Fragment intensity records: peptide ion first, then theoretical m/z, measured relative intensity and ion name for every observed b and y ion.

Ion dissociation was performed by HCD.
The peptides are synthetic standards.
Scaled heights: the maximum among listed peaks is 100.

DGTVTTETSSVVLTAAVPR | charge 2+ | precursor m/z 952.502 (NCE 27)
175.119   4 "y1", 272.172   100 "y2", 274.103   46 "b3", 371.240   36 "y3", 373.172   16 "b4",
442.277   30 "y4", 474.219   20 "b5", 513.314   40 "y5", 575.267   7 "b6", 614.362   63 "y6",
704.310   11 "b7", 727.446   61 "y7", 766.420   1 "y15^2", 805.357   11 "b8", 826.515   96 "y8",
892.389   6 "b9", 925.583   40 "y9", 979.421   3 "b10", 1012.615   53 "y10", 1078.490   4 "b11",
1099.647   76 "y11", 1177.558   10 "b12", 1200.695   99 "y12", 1290.642   3 "b13", 1329.737   53 "y13",
1391.690   3 "b14", 1430.785   66 "y14", 1531.833   70 "y15", 1533.764   3 "b16", 1630.901   3 "y16",
1632.833   1 "b17"

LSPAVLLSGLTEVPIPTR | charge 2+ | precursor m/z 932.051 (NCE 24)
175.119   2 "y1", 201.123   2 "b2", 369.213   11 "b4", 373.219   53 "y3", 468.282   36 "b5",
486.303   2 "y4", 581.366   49 "b6", 583.356   100 "y5", 682.425   34 "y6", 694.450   31 "b7",
747.948   1 "y14^2", 781.482   17 "b8", 811.467   21 "y7", 831.993   77 "y16^2", 838.503   12 "b9",
875.509   2 "y17^2", 912.515   43 "y8", 951.587   16 "b10", 1025.599   16 "y9", 1052.635   7 "b11",
1082.620   65 "y10", 1169.652   85 "y11", 1181.678   7 "b12", 1280.746   26 "b13", 1282.737   46 "y12",
1377.799   3 "b14", 1395.821   43 "y13", 1490.883   7 "b15", 1494.889   8 "y14", 1565.926   1 "y15",
1662.979   2 "y16"

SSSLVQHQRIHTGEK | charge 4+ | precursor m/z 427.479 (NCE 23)
147.113   1 "y1", 175.071   13 "b2", 411.886   1 "y10^3", 444.909   10 "y11^3", 482.604   13 "y12^3",
484.767   3 "y8^2", 511.615   100 "y13^3", 540.625   31 "y14^3", 553.297   5 "y9^2", 617.326   7 "y10^2",
666.860   13 "y11^2", 723.402   2 "y12^2"

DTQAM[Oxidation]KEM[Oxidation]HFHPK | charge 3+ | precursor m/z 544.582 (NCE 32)
147.113   8 "y1", 217.082   31 "b2", 244.166   100 "y2", 333.180   5 "y5^2", 345.140   7 "b3",
381.224   12 "y3", 406.697   7 "y6^2", 416.178   5 "b4", 528.293   13 "y4", 535.266   14 "y8^2",
552.726   2 "b9^2", 608.784   23 "y9^2", 644.302   76 "y10^2", 665.352   11 "y5", 691.308   5 "b6",
694.790   14 "b11^2", 708.332   32 "y11^2", 743.316   2 "b12^2", 812.387   4 "y6", 820.351   4 "b7",
941.430   6 "y7", 1069.525   3 "y8"

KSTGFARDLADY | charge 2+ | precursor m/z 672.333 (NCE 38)
182.081   27 "y1", 216.134   12 "b2", 297.108   21 "y2", 317.182   5 "b3", 368.145   3 "y3",
432.222   15 "b8^2", 488.764   3 "b9^2", 524.283   5 "b10^2", 581.796   18 "b11^2", 752.357   6 "y6",
823.394   15 "y7", 863.437   11 "b8", 970.463   14 "y8", 1027.484   45 "y9", 1047.558   8 "b10",
1128.532   76 "y10", 1162.585   11 "b11", 1215.564   100 "y11"

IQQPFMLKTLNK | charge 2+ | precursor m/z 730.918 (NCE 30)
147.113   5 "y1", 242.150   69 "b2", 261.156   10 "y2", 370.208   22 "b3", 374.240   3 "y3",
475.287   10 "y4", 497.791   2 "y8^2", 546.318   11 "y9^2", 603.382   12 "y5", 610.347   3 "y10^2",
674.376   4 "y11^2", 716.466   11 "y6", 745.370   1 "b6", 847.507   10 "y7", 994.575   8 "y8",
1087.597   1 "b9", 1091.628   100 "y9", 1219.687   14 "y10", 1314.724   1 "b11"

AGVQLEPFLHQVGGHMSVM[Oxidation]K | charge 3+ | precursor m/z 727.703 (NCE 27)
129.066   2 "b2", 147.113   3 "y1", 228.134   24 "b3", 356.193   15 "b4", 469.277   7 "b5",
546.795   1 "b10^2", 598.320   7 "b6", 611.289   2 "y5", 613.792   9 "y11^2", 670.334   6 "y12^2",
743.868   3 "y13^2", 792.395   100 "y14^2", 805.370   3 "y7", 851.430   2 "b16^2", 856.916   41 "y15^2",
862.391   15 "y8", 913.458   68 "y16^2", 961.459   9 "y9", 977.487   26 "y17^2", 1027.021   3 "y18^2",
1089.518   7 "y10", 1092.584   2 "b10", 1226.577   6 "y11", 1583.782   1 "y14"

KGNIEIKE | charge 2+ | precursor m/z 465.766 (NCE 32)
148.060   100 "y1", 276.155   74 "y2", 300.167   11 "b3", 389.239   33 "y3", 413.251   22 "b4",
542.293   56 "b5", 655.377   59 "b6", 802.430   33 "y7"

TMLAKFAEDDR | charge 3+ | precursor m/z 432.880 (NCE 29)
175.119   20 "y1", 233.095   18 "b2", 290.146   42 "y2", 346.180   1 "b3", 405.173   10 "y3",
440.712   41 "y7^2", 476.230   32 "y8^2", 532.772   41 "y9^2", 534.215   15 "y4", 598.292   11 "y10^2",
605.253   49 "y5", 752.321   100 "y6", 880.416   19 "y7", 951.453   12 "y8"

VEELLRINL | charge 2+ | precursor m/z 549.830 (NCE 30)
132.102   3 "y1", 229.118   73 "b2", 246.145   7 "y2", 358.161   21 "b3", 359.229   2 "y3",
370.719   4 "b6^2", 471.245   4 "b4", 515.330   21 "y4", 628.414   37 "y5", 740.430   16 "b6",
741.498   34 "y6", 853.514   10 "b7", 870.541   100 "y7", 967.557   4 "b8", 999.583   26 "y8"

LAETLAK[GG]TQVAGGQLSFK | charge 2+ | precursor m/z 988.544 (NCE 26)
147.113   8 "y1", 185.128   9 "b2", 294.181   14 "y2", 314.171   14 "b3", 381.213   25 "y3",
415.219   21 "b4", 494.297   15 "y4", 528.303   22 "b5", 599.340   17 "b6", 679.377   15 "y6",
689.378   6 "y12^2", 724.896   12 "y13^2", 736.399   50 "y7", 781.438   10 "y14^2", 807.436   65 "y8",
831.962   30 "y15^2", 841.478   44 "b7", 896.484   27 "y16^2", 906.504   39 "y9", 932.002   43 "y17^2",
942.525   12 "b8", 1034.563   45 "y10", 1070.584   12 "b9", 1135.611   100 "y11", 1169.652   37 "b10",
1240.690   20 "b11", 1377.749   60 "y12", 1448.786   58 "y13", 1561.870   9 "y14"

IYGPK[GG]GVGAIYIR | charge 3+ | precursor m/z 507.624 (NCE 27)
175.119   6 "y1", 226.137   2 "y3^2", 277.155   24 "b2", 282.679   8 "y4^2", 288.203   8 "y2",
334.176   5 "b3", 415.232   2 "b7^2", 451.266   51 "y3", 479.261   3 "b9^2", 545.822   4 "y9^2",
564.350   31 "y4", 594.348   41 "y10^2", 622.859   100 "y11^2", 635.388   13 "y5", 673.367   4 "b5",
692.409   92 "y6", 704.391   51 "y12^2", 730.388   8 "b6", 791.477   5 "y7", 829.457   9 "b7",
848.499   37 "y8", 957.515   10 "b9", 1070.599   2 "b10", 1090.637   3 "y9"

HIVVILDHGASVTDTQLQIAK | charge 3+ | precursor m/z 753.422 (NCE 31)
147.113   26 "y1", 218.150   26 "y2", 251.150   100 "b2", 331.234   17 "y3", 350.219   22 "b3",
449.287   13 "b4", 459.293   17 "y4", 464.274   13 "b8^2", 492.785   30 "b9^2", 528.303   35 "b10^2",
562.371   4 "b5", 571.819   17 "b11^2", 671.878   9 "b13^2", 729.391   17 "b14^2", 734.891   22 "y14^2",
779.915   4 "b15^2", 790.482   26 "b7", 801.483   13 "y7", 843.944   17 "b16^2", 848.947   4 "y16^2",
905.489   13 "y17^2", 916.510   9 "y8", 955.023   13 "y18^2", 1004.557   52 "y19^2", 1017.557   26 "y9",
1061.099   13 "y20^2", 1116.626   9 "y10", 1203.658   22 "y11", 1274.695   13 "y12", 1331.717   26 "y13"

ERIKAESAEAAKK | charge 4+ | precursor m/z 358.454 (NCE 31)
147.113   45 "y1", 173.626   10 "y3^2", 209.145   46 "y4^2", 273.666   3 "y5^2", 275.208   58 "y2",
286.151   46 "b2", 299.687   27 "b5^2", 309.184   4 "y6^2", 346.245   74 "y3", 352.701   18 "y7^2",
364.208   20 "b6^2", 407.725   49 "b7^2", 417.222   5 "y8^2", 417.282   100 "y4", 428.902   8 "b12^3",
443.243   44 "b8^2", 452.740   9 "y9^2", 507.764   19 "b9^2", 527.330   37 "b4", 543.283   5 "b10^2",
546.325   37 "y5", 598.367   18 "b5", 617.362   15 "y6", 704.394   24 "y7", 727.410   19 "b6",
885.479   6 "b8"